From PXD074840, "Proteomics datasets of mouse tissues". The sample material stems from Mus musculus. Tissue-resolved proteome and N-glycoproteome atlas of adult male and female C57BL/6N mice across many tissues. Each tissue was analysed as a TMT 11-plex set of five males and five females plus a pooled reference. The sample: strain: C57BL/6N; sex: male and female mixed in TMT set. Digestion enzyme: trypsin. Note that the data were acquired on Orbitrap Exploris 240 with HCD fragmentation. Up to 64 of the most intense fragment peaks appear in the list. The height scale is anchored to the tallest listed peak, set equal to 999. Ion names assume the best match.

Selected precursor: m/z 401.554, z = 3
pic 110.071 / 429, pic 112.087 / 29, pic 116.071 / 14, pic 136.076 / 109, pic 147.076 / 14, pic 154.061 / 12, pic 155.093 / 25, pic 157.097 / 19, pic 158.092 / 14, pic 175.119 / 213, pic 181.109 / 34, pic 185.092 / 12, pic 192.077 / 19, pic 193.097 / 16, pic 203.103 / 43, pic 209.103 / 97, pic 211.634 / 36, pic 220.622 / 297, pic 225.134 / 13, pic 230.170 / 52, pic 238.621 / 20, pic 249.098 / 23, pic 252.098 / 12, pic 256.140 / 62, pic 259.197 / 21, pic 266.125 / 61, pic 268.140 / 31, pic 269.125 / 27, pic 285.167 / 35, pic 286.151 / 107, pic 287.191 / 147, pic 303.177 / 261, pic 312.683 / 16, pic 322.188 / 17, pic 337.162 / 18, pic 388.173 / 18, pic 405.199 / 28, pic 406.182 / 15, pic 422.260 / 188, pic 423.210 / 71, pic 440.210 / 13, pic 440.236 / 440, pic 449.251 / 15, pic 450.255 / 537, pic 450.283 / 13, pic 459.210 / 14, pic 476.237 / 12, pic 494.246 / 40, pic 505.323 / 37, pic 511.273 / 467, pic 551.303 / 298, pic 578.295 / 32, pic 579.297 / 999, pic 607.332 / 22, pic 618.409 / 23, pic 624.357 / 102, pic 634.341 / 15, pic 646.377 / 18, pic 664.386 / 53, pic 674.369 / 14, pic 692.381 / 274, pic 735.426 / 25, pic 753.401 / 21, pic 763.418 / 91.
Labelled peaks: {"imm H": 110.071, "imm R-NH3": 112.087, "imm Y": 136.076, "y(1)-NH3": 158.092, "y(1)": 175.119, "int AH-CO": 181.109, "int AH": 209.103, "y(3)++": 220.622, "whole tag": 230.170, "y(4)++": 256.140, "a(1)": 259.197, "int HQ": 266.125, "y(2)-H2O": 285.167, "y(2)-NH3": 286.151, "b(1)": 287.191, "y(2)": 303.177, "y(5)++": 312.683, "int LAH": 322.188, "int AHQ": 337.162, "a(2)": 422.260, "y(3)-NH3": 423.210, "y(3)": 440.236, "b(2)": 450.255, "y(4)-NH3": 494.246, "y(4)": 511.273, "a(3)": 551.303, "b(3)": 579.297, "y(5)-NH3": 607.332, "y(5)": 624.357, "a(4)": 664.386, "b(4)-H2O": 674.369, "b(4)": 692.381, "a(5)": 735.426, "y(6)": 753.401, "b(5)": 763.418}
Peptide call: (tmt)-GYELAHQR
Match confidence: 0.99
Modified residues: a TMT 6/10/11-plex tag on the N-terminus | Chemical formula: C50[13C]4H84N15[15N]O15 | Calculated monoisotopic mass: 1201.6407 Da | Intensity explained: 91% | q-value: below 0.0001 | Protein's organism: Mus musculus | Order not fixed by the main ion series: none